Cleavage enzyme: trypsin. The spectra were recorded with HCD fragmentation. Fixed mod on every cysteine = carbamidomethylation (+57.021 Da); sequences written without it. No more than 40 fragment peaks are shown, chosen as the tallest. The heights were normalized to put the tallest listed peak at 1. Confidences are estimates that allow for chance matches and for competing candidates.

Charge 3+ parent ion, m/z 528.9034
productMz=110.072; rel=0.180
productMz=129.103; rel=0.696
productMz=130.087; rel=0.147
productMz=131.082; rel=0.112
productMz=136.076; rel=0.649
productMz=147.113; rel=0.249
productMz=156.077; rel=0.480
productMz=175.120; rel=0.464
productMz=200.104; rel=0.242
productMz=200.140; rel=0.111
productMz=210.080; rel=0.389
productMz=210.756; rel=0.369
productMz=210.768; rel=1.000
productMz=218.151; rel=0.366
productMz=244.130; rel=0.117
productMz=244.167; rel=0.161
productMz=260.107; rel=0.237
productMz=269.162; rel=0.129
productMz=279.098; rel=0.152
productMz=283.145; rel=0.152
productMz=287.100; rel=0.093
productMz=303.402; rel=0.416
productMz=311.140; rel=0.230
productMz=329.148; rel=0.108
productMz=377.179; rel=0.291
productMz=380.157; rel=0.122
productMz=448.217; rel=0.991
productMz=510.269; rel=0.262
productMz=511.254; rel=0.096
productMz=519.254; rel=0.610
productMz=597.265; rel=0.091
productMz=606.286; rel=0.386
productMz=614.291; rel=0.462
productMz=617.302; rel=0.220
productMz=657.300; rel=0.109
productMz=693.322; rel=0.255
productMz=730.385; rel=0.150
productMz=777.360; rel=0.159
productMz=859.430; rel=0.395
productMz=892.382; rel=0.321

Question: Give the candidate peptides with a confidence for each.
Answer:
1. KANQGDYDSSAASDR: confident

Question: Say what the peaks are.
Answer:
  175.120 y1
  377.179 y3
  448.217 y4
  519.254 y5
  606.286 y6
  693.322 y7
  200.140 b2
  614.291 b6
  777.360 b7
  892.382 b8
  597.265 b6-NH3
  136.076 imm Y